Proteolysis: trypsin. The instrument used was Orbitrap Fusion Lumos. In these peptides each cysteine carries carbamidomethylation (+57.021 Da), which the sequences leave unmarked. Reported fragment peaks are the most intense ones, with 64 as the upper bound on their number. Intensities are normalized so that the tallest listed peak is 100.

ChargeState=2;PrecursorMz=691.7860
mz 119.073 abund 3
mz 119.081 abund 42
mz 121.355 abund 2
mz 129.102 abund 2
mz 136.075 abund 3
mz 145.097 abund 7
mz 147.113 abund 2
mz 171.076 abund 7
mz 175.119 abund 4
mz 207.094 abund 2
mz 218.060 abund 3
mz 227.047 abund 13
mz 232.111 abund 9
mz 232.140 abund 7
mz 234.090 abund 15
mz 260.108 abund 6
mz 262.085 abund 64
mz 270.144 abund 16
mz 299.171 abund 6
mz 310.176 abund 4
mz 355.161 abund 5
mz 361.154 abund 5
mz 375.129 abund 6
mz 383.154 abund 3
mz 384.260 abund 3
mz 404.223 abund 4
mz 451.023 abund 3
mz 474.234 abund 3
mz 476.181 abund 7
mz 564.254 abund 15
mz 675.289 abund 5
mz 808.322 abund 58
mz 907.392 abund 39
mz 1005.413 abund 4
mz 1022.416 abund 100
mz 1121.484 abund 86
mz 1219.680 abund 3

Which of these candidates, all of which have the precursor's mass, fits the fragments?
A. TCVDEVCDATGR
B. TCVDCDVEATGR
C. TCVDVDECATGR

The answer is C.

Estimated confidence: 0.99
Explained peaks:
- 175.119: y1+
- 232.140: y2+
- 404.223: y4+
- 564.254: y5+
- 808.322: y7+
- 907.392: y8+
- 1022.416: y9+
- 1121.484: y10+
- 262.085: b2+
- 361.154: b3+
- 476.181: b4+
- 675.289: y6-H2O+
- 234.090: a2+
- 232.111: internal CV-CO
- 260.108: internal CV
- 375.129: internal CVD